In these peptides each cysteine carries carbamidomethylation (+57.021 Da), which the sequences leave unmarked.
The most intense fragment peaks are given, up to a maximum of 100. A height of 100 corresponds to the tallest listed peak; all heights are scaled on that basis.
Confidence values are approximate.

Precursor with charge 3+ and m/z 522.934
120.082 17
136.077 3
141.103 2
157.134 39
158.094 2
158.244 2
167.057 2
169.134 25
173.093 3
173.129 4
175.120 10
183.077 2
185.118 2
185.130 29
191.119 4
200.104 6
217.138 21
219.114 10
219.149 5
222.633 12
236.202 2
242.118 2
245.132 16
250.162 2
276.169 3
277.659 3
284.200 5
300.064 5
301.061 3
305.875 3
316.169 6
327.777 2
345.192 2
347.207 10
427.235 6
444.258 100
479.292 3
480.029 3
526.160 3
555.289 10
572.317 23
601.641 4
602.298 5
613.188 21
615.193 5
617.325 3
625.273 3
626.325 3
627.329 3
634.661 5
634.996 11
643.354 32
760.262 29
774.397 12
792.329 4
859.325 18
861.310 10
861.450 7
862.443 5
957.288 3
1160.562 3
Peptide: LMAFATASMAQPATR
Reliability: very high, 99%
Mods: none
Chemical formula: C67H111N19O20S2
Bond coverage: 9 of 14
Species: Homo sapiens
Measured neutral mass: 1565.780 Da
What each peak is: 120.082: F immonium; 158.094: y1-NH3; 173.093: internal-AT; 175.120: y1; 191.119: internal-AF-CO; 200.104: internal-AQ; 217.138: a2; 219.114: internal-AF; 222.633: y4^2; 245.132: b2; 276.169: y2; 277.659: y5-H2O^2; 316.169: b3; 347.207: y3; 427.235: y4-NH3; 444.258: y4; 555.289: y5-NH3; 572.317: y5; 626.325: y6-NH3; 643.354: y6; 774.397: y7

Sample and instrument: Sample source (organism): Homo sapiens. The data were collected using HCD fragmentation.